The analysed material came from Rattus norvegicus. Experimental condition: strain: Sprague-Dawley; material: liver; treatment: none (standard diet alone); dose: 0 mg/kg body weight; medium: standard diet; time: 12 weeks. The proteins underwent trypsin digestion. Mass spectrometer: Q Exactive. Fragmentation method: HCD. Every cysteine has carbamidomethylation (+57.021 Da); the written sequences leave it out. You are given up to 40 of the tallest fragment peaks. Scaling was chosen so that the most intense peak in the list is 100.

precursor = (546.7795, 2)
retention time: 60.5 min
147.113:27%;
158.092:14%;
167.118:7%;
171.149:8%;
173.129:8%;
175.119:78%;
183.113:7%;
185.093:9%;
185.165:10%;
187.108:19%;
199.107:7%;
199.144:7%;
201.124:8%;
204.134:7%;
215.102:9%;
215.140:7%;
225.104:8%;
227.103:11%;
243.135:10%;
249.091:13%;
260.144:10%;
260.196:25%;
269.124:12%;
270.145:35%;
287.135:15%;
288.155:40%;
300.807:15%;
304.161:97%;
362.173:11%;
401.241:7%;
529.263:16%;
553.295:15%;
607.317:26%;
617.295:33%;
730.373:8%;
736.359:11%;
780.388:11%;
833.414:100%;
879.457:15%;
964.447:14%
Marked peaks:
- y1, 175.119
- y2, 304.161
- y5, 607.317
- y6, 736.359
- y7, 833.414
- y8, 964.447
- b2, 260.144
- y1-NH3, 158.092
- y2-NH3, 287.135
- internal PE-CO, 199.107
- internal PE, 227.103
Peptide matches:
1. KMPEFGVER: 0.99
Modified residues: none
Formula: C48H77N13O14S
Calculated monoisotopic mass: 1091.5434 Da
Precursor mass error: +1.0 ppm
Bonds covered: 6 of 8
Protein match: Evolutionarily conserved signaling intermediate in Toll pathway, mitochondrial (Ecsit, Q5XIC2)
Protein's organism: Rattus norvegicus
Precursor neutral mass: 1091.544 Da
Stretches of unproven order: F5-V7